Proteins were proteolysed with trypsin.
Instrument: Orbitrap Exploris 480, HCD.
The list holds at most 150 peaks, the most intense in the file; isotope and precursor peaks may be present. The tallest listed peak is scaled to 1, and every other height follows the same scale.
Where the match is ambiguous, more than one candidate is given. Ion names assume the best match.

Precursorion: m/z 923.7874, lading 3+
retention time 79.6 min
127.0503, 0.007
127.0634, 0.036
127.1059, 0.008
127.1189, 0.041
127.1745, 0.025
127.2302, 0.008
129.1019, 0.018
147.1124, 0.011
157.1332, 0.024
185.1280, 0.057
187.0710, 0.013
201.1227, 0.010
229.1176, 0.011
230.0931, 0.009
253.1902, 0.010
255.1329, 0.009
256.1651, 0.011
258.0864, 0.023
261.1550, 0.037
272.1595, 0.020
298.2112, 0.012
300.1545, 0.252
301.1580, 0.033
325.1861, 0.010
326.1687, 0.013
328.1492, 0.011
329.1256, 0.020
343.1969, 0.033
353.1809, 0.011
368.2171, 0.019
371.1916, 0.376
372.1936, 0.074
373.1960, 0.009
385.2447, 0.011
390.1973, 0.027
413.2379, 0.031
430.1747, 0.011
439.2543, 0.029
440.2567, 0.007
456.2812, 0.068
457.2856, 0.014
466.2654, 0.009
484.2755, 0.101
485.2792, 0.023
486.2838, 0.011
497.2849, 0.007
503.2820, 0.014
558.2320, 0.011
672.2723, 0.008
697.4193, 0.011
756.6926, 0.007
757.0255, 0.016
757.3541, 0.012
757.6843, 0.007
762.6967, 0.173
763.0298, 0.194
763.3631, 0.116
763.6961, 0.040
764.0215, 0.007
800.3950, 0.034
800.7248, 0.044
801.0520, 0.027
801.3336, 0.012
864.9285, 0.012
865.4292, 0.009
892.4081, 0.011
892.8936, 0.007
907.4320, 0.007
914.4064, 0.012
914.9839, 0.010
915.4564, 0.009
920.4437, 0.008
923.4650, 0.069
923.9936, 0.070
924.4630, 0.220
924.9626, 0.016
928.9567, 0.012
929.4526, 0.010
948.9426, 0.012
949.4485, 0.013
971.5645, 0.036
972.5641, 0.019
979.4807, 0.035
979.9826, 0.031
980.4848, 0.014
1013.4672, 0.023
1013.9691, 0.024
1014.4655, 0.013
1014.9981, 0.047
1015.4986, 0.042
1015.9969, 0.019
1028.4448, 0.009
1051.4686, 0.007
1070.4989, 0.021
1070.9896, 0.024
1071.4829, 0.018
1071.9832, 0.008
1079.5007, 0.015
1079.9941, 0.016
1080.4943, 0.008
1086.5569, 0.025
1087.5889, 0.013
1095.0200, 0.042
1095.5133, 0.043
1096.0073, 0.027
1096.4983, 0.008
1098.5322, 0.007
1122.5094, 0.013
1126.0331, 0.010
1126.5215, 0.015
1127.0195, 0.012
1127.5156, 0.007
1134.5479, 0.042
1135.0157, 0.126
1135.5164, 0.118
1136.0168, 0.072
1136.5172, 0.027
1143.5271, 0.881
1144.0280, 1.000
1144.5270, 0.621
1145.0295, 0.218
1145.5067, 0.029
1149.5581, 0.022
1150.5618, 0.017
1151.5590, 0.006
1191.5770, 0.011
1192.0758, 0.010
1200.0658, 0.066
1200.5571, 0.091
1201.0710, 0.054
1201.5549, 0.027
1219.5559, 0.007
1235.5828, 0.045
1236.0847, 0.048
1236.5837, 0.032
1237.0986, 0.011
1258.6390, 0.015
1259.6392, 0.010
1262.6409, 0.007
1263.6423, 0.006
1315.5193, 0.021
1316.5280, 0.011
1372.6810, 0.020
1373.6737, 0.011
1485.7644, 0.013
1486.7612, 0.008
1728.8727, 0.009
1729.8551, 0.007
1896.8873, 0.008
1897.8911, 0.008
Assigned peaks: 371.1916 b4; 300.1545 b3; 484.2755 b5; 372.1936 b4 isotope; 456.2812 a5; 185.1280 IA internal; 1014.9981 y18^2+; 1095.5133 y19^2+ isotope; 1095.0200 y19^2+; 1015.4986 y18^2+ isotope; 261.1550 y2; 971.5645 y8; 979.4807 y17^2+; 343.1969 a4; 301.1580 b3 isotope; 979.9826 y17^2+ isotope; 413.2379 DIAL internal; 390.1973 y3; 1096.0073 y19^2+ 2nd isotope; 157.1332 IA-28 internal; 1013.9691 b19^2+ isotope; 1013.4672 b19^2+; 485.2792 b5 isotope; 329.1256 PC[+57.0215]A internal; 1372.6810 y12; 272.1595 a3; 1015.9969 y18^2+ 2nd isotope; 972.5641 y8 isotope; 129.1019 y1-18; 1258.6390 y11; 457.2856 a5 isotope; 503.2820 y4; 980.4848 y17^2+ 2nd isotope; 187.0710 b2; 1485.7644 y13; 1014.4655 b19^2+ 2nd isotope; 928.9567 y16^2+; 298.2112 IAL internal; 864.9285 y15^2+; 147.1124 y1; 229.1176 DI internal; 353.1809 b4-18; 486.2838 b5 2nd isotope; 558.2320 PC[+57.0215]ATQ internal; 430.1747 PC[+57.0215]AT internal; 1373.6737 y12 isotope; 1191.5770 y21-17^2+; 201.1227 DI-28 internal; 1192.0758 y21-17^2+ isotope; 929.4526 y16^2+ isotope; 1259.6392 y11 isotope; 865.4292 y15^2+ isotope; 373.1960 b4 2nd isotope; 466.2654 b5-18; 672.2723 PC[+57.0215]ATQN internal; 1486.7612 y13 isotope; 920.4437 y16-17^2+
Interpretation: ADIALPC[+57.0215]ATQNELNGDDARQLIENK
Match probability: 99%
Theoretical neutral mass: 2768.3399 Da
Mass error: +0.2 ppm
Matched intensity: 26%
Backbone bonds with an ion: 18 of 24
Neutral mass: 2768.340 Da